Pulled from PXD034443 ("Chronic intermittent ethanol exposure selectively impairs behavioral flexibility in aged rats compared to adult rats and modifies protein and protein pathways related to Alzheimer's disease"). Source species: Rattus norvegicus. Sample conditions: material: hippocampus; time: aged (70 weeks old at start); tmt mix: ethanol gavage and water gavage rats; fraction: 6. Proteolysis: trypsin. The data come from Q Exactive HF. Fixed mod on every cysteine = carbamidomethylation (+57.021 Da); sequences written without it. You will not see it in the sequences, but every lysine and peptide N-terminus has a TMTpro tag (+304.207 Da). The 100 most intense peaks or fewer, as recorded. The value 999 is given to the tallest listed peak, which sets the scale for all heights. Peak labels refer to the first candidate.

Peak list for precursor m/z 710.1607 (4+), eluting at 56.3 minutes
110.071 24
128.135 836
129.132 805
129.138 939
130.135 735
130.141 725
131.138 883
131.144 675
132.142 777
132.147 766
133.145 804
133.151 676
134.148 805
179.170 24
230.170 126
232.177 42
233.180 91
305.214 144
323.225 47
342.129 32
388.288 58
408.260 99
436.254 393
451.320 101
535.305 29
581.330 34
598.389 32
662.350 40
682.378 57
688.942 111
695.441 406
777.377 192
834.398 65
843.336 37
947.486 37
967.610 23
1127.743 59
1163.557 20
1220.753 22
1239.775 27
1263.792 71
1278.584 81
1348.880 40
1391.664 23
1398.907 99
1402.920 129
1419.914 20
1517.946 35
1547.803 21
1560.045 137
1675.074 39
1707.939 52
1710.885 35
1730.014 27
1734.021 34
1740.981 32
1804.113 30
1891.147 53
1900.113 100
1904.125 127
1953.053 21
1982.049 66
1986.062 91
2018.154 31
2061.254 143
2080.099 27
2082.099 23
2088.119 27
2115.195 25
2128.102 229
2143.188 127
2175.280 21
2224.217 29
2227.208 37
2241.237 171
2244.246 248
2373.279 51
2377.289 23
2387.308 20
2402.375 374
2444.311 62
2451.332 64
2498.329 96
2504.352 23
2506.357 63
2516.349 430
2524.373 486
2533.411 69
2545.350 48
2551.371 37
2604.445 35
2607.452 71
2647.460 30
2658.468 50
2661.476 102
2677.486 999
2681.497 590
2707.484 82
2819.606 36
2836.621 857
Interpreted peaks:
- reporter, 129.138
- reporter, 131.138
- reporter, 128.135
- reporter, 129.132
- reporter, 134.148
- reporter, 133.145
- reporter, 132.142
- reporter, 132.147
- reporter, 130.135
- reporter, 130.141
- reporter, 133.151
- reporter, 131.144
- y3, 695.441
- b1, 436.254
- y13, 2402.375
- b4, 777.377
- intact tag, 305.214
- y10, 2061.254
- y5, 1560.045
- b11, 2143.188
- y1, 451.320
- a1, 408.260
- b9, 1278.584
- b5, 834.398
- y4, 1127.743
- y8, 1891.147
- b3, 662.350
- y6, 1675.074
- b6, 947.486
- b10, 1710.885
- y2, 598.389
- internal PED, 342.129
- y7, 1804.113
- a11, 2115.195
- b8, 1163.557
- b13, 2387.308
Top hit: MPEDGLSEDKKPFK 0.99
Bond coverage: 12 of 13; Species: Rattus norvegicus; Precursor neutral mass: 2836.614 Da; Stretches of unproven order: P2-E3